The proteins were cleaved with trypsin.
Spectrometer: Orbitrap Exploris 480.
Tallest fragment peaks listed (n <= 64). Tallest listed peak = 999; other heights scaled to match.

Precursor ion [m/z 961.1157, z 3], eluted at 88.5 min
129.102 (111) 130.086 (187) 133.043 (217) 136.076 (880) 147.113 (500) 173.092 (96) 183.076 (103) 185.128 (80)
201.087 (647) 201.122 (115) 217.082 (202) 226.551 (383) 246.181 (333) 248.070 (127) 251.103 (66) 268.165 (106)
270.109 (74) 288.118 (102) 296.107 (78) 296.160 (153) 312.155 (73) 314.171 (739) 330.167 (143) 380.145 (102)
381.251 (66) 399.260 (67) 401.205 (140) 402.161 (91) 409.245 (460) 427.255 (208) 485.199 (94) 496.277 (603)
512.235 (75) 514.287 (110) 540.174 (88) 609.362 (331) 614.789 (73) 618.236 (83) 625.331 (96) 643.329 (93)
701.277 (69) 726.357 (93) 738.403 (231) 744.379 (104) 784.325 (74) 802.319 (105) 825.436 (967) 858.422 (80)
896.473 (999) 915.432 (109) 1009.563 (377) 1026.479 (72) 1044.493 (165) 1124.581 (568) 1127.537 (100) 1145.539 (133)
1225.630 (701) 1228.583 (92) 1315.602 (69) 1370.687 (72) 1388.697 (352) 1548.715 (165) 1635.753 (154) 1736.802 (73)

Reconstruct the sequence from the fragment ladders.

Precursor at m/z 961.1157 and 3+, hence neutral mass 2880.325 Da.

y series, C-terminal end first, starting from the mass of water plus a proton (19.018):
y1 147.113: +128.095 = K
y2 246.181: +99.068 = V
y3 409.245: +163.064 = Y
y4 496.277: +87.032 = S
y5 609.362: +113.085 = L/I
y6 738.403: +129.041 = E
y7 825.436: +87.033 = S
y8 896.473: +71.037 = A
y9 1009.563: +113.090 = L/I
y10 1124.581: +115.018 = D
y11 1225.630: +101.049 = T
y12 1388.697: +163.067 = Y
y13 1548.715: +160.018 = C(+57.02)
y14 1635.753: +87.038 = S
y15 1736.802: +101.049 = T
Between the last y ion and the whole peptide (MH+): 1144.53 = a stretch of undetermined residues

Take a proton (1.007) as the start and read the b series from the N-terminus:
b2 201.087: +200.080 = a gap (could be A + E, in either order)
b3 314.171: +113.084 = L/I
b4 427.255: +113.084 = L/I
b5 514.287: +87.032 = S
b6 643.329: +129.042 = E
b7 744.379: +101.050 = T
b(n) 858.422: +114.043 = tentatively N, or G + G
b(n) 1044.493: +186.071 = a gap (could be W, or A + D, or E + G, in either order)
b(n) 1145.539: +101.046 = T

That gives {200.080}LLSET{114.043}{186.071}TTSC(+57.02)YTDLASELSYVK; these steps do not settle the rest. L stands for leucine or isoleucine, which have the same mass.

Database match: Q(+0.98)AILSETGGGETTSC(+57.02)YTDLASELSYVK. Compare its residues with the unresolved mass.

200.080: Q(+0.98)A, 200.080 by calculation
114.043: GG, 114.043 by calculation
186.071: GE, 186.064 by calculation
Its calculated mass is 2880.322 Da, and the precursor gives 2880.325.

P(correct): 98%
Annotated peaks: 129.102 -> y1-18; 130.086 -> y1-17; 133.043 -> immonium C(cam); 136.076 -> immonium Y; 147.113 -> y1; 173.092 -> a2; 183.076 -> b2-18; 185.128 -> int AI; 201.087 -> b2; 201.122 -> int LS; 217.082 -> int SE; 246.181 -> y2; 248.070 -> int SC(+57.02); 251.103 -> int SY; 270.109 -> int ETG-18; 288.118 -> int ETG; 296.160 -> b3-18; 312.155 -> int LSE-18; 314.171 -> b3; 330.167 -> int LSE; 380.145 -> int YTD; 399.260 -> a4; 401.205 -> int TDLA; 409.245 -> y3; 427.255 -> b4; 496.277 -> y4; 514.287 -> b5; 540.174 -> int C(+57.02)YTD; 609.362 -> y5; 643.329 -> b6; 738.403 -> y6; 744.379 -> b7; 825.436 -> y7; 858.422 -> b9; 896.473 -> y8; 1009.563 -> y9; 1026.479 -> b11-18; 1044.493 -> b11; 1124.581 -> y10; 1145.539 -> b12; 1225.630 -> y11; 1315.602 -> b14-18; 1370.687 -> y12-18; 1388.697 -> y12; 1548.715 -> y13; 1635.753 -> y14; 1736.802 -> y15